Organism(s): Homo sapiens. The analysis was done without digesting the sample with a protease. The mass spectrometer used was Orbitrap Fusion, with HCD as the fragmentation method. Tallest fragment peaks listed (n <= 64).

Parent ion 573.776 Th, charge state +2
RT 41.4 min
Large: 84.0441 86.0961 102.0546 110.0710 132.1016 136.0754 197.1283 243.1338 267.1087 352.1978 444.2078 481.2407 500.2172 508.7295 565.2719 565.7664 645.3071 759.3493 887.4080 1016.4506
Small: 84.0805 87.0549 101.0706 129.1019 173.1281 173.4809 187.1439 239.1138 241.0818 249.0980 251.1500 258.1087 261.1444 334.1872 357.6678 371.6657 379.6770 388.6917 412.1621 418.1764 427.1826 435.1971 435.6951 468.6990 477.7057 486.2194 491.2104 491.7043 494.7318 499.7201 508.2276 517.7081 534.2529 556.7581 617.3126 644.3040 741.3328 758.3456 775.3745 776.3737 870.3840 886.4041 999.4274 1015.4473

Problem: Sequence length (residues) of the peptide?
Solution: 9 residues.

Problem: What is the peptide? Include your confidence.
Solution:
1. TLHEYNQEL, 0.99

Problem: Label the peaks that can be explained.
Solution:
ion	m/z
y1+	132.1016
y2+	261.1444
b3+	352.1978
b4+	481.2407
b5+	644.3040
b6+	758.3456
b6++	379.6770
b7+	886.4041
b8+	1015.4473
b8++	508.2276
y2-H2O+	243.1338
y4-NH3+	486.2194
b2-H2O+	197.1283
b3-H2O+	334.1872
b7-NH3++	435.1971
a2+	187.1439
int. HE-CO	239.1138
int. HE-H2O	249.0980
int. LH	251.1500
int. QE	258.1087
int. HE	267.1087
immonium E-H2O	84.0441
immonium L/I	86.0961
immonium N	87.0549
immonium Q	101.0706
immonium E	102.0546
immonium H	110.0710
immonium Y	136.0754